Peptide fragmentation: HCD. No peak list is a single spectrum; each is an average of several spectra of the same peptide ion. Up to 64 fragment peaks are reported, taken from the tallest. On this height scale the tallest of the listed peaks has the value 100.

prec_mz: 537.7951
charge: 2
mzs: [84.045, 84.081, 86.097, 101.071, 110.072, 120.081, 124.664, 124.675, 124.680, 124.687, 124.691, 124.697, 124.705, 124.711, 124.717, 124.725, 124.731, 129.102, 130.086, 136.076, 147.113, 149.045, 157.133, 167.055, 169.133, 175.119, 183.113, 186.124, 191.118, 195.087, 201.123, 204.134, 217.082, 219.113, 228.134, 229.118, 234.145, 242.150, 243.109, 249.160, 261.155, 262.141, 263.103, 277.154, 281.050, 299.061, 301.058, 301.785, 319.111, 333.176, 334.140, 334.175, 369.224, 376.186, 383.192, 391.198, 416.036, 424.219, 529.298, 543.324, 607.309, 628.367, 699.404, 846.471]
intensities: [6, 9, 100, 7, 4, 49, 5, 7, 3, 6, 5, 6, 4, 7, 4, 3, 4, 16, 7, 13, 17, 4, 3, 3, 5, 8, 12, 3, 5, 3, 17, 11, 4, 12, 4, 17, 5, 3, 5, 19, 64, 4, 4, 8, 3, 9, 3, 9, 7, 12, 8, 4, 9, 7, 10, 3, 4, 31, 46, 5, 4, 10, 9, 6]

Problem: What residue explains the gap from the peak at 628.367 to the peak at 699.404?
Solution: The peaks are 71.037 apart, matching alanine (A) with residue mass 71.037.

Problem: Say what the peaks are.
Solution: 147.113 y1 +K, 262.141 y2 +D, 333.176 y3 +A, 529.298 y5 +PV, 628.367 y6 +V, 699.404 y7 +A, 846.471 y8 +F, 229.118 b2 +LD, 376.186 b3 +F, 129.102 y1-H2O, 130.086 y1-NH3, 201.123 a2, 191.118 internal FA-CO, 219.113 internal FA, 263.103 internal DF, 334.140 internal DFA, 383.192 internal PVAD, 84.081 K-NH3 immonium, 86.097 L/I immonium, 120.081 F immonium, 334.175 y3 13C

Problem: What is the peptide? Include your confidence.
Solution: LDFAVPVADK - firm, 99%

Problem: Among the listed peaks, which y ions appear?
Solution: y1, y2, y3, y5, y6, y7 and y8.

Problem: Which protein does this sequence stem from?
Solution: Translocation and assembly module subunit TamA (tamA, P0ADE4), residues 553 to 562.

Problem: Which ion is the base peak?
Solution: mz=86.097; ion=L/I immonium; description=the immonium ion of leucine or isoleucine

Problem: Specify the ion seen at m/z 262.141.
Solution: The m/z 262.141 peak is y2, meaning the last 2 residues (DK), charge 1+.